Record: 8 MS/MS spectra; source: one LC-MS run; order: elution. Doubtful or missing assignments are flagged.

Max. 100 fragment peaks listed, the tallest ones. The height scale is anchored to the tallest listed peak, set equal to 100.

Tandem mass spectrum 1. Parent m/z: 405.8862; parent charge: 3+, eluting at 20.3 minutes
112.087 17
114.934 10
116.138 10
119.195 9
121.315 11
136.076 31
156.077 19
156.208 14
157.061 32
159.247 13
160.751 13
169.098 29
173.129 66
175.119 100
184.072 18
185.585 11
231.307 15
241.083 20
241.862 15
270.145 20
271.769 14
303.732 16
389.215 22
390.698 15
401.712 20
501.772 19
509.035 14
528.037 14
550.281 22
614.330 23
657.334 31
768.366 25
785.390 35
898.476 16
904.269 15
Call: no confident match

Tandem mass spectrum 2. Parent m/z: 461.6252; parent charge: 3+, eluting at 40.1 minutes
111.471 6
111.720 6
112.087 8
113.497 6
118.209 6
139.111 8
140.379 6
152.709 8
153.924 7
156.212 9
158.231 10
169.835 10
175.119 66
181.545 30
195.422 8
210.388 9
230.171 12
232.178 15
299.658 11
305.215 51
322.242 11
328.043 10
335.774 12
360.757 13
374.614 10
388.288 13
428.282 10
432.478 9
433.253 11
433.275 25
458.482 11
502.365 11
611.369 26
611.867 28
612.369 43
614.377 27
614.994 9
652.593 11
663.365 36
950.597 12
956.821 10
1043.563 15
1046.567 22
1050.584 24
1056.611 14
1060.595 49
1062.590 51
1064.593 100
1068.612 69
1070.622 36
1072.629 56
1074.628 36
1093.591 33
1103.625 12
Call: no reliable match

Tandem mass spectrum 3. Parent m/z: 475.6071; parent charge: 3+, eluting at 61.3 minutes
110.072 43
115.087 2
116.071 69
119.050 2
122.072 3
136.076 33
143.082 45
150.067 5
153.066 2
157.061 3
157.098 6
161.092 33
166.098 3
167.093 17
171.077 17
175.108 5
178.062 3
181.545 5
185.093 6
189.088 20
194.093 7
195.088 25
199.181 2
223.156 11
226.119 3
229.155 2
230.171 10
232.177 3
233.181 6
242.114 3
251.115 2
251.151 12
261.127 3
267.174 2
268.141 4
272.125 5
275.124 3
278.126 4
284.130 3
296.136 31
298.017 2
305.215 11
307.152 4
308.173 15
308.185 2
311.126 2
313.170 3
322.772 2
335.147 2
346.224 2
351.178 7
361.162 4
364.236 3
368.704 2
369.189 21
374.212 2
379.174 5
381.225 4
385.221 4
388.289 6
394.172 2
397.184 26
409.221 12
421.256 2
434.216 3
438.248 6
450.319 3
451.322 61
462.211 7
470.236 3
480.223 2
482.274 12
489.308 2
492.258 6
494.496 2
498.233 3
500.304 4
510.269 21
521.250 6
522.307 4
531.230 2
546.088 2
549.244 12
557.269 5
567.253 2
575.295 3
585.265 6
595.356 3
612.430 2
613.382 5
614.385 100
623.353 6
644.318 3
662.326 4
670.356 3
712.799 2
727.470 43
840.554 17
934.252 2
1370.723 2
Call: not identified

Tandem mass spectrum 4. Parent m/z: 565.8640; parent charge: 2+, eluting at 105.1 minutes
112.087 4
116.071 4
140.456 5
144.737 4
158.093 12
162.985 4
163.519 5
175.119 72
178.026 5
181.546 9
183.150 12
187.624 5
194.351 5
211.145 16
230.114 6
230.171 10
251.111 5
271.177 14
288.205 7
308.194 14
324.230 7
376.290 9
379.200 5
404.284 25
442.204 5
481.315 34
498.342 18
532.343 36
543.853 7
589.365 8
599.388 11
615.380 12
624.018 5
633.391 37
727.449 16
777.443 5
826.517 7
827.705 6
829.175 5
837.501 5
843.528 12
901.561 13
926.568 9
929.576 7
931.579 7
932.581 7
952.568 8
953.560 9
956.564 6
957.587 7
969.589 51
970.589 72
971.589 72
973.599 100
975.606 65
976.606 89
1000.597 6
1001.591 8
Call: (+304.21)-VQTPLLR
P(correct): 70%
Alternatives: something else (30%)
Peaks accounted for: 112.09 -> imm. R-NH3; 158.09 -> y1-NH3; 175.12 -> y1; 271.18 -> y2-NH3; 288.21 -> y2; 324.23 -> internal PLL; 376.29 -> a1; 404.28 -> b1; 481.32 -> y4-NH3; 498.34 -> y4; 532.34 -> b2; 599.39 -> y5; 615.38 -> b3-H2O; 633.39 -> b3; 727.45 -> y6; 843.53 -> b5

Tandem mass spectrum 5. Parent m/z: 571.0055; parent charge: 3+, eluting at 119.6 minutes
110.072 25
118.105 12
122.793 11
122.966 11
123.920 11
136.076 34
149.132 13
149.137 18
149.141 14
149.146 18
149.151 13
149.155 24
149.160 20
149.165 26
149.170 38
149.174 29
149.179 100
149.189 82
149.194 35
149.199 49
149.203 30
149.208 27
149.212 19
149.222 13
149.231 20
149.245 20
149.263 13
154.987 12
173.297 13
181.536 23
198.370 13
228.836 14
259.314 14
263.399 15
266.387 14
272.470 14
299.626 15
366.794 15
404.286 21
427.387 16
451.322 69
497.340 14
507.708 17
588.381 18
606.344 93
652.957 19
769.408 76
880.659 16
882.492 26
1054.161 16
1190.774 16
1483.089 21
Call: (+304.21)-VSDYILQHK(+304.21)
P(correct): 85%
Alternatives: something else (15%)
Peaks accounted for: 110.07 -> imm. H; 136.08 -> imm. Y; 404.29 -> b1; 451.32 -> y1; 588.38 -> y2; 606.34 -> b3; 769.41 -> b4; 882.49 -> b5

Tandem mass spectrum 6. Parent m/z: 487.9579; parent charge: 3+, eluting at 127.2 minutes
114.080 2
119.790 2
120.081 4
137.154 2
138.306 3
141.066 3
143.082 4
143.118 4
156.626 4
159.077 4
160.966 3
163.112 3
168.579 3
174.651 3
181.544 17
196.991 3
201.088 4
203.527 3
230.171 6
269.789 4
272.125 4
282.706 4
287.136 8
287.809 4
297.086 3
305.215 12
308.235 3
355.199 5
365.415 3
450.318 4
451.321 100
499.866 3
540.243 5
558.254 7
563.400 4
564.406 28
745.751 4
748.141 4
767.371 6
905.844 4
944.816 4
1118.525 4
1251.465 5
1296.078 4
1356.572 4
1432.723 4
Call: unassigned

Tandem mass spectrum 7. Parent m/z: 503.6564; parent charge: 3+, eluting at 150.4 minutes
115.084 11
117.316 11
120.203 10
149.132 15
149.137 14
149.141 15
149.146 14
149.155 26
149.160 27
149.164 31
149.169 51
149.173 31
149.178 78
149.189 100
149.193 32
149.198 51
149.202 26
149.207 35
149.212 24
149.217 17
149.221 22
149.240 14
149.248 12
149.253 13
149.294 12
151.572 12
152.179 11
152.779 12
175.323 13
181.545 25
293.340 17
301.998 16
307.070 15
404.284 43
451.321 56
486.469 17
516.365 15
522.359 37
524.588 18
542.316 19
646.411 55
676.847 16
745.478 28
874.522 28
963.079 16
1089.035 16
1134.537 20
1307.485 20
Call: (+304.21)-VIEVELAK(+304.21)
P(correct): 95%
Peaks accounted for: 404.28 -> b1; 451.32 -> y1; 522.36 -> y2; 646.41 -> b3; 745.48 -> b4; 874.52 -> b5

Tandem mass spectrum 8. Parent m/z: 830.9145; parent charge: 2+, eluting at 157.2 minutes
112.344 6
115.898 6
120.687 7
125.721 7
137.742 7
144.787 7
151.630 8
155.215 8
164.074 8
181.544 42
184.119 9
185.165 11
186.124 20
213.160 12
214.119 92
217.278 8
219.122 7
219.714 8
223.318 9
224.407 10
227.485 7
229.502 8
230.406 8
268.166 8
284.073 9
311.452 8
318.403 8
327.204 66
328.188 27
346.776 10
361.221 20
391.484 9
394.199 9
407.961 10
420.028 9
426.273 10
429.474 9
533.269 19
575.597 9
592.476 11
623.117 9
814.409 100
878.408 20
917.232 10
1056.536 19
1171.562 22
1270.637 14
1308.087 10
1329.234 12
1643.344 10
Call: unidentified

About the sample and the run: The sample comes from Mus musculus. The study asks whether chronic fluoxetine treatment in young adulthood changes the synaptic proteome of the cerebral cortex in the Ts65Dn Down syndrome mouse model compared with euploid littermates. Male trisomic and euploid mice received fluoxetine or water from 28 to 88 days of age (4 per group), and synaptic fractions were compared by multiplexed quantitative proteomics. The sample: strain: Ts65Dn x B6C3F1 offspring; material: cerebral cortex synaptic fraction; extract: Triton-insoluble synaptic fraction. Cleavage enzyme: trypsin. Spectra from Orbitrap Fusion.